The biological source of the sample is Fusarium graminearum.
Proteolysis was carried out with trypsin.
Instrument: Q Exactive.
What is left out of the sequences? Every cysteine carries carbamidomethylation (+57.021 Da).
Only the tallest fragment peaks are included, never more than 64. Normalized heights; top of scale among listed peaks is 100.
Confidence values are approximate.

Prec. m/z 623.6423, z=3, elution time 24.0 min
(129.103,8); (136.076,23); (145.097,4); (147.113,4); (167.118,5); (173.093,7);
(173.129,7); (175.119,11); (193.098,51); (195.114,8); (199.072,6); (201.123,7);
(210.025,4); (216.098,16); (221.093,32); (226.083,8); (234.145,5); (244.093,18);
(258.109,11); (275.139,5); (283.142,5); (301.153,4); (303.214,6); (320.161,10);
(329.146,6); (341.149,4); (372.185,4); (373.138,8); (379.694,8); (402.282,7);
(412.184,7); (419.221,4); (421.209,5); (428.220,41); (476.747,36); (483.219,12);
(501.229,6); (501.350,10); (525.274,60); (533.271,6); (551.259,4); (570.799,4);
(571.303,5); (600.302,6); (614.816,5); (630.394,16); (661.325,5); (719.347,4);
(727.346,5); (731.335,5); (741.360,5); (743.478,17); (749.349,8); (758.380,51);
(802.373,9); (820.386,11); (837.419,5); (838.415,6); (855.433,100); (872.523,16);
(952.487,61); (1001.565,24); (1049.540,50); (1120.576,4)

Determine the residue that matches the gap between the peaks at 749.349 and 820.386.
Measured gap 71.037 versus residue mass 71.037: a match to alanine (A).

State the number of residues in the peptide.
Residue count: 19.

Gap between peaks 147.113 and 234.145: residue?
Gap: 87.032 | Match: serine (S) | Residue mass: 87.032

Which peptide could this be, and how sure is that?
GYVTAEGAAPPPPQNNASK (99%)

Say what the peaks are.
y(1)+ = 147.113 | y(2)+ = 234.145 | y(5)+ = 533.271 | y(6)+ = 661.325 | y(7)+ = 758.380 | y(7)++ = 379.694 | y(8)+ = 855.433 | y(8)++ = 428.220 | y(9)+ = 952.487 | y(9)++ = 476.747 | y(10)+ = 1049.540 | y(10)++ = 525.274 | y(11)+ = 1120.576 | b(2)+ = 221.093 | b(3)+ = 320.161 | b(4)+ = 421.209 | b(8)+ = 749.349 | b(9)+ = 820.386 | y(1)-H2O+ = 129.103 | y(7)-NH3+ = 741.360 | y(8)-H2O+ = 837.419 | y(8)-NH3+ = 838.415 | b(8)-H2O+ = 731.335 | b(9)-H2O+ = 802.373 | a(2)+ = 193.098 | int. TA-CO = 145.097 | int. PP-CO = 167.118 | int. TA = 173.093 | int. VT-CO = 173.129 | int. PP = 195.114 | int. VT = 201.123 | int. AEG = 258.109 | int. AEGA = 329.146 | int. PPQNN = 551.259 | imm. Y = 136.076

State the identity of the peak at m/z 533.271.
m/z: 533.271 | Ion: y(5)+ | Description: the last 5 residues (NNASK), charge 1+

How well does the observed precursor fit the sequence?
Computed m/z 623.6428, giving -0.7 ppm error.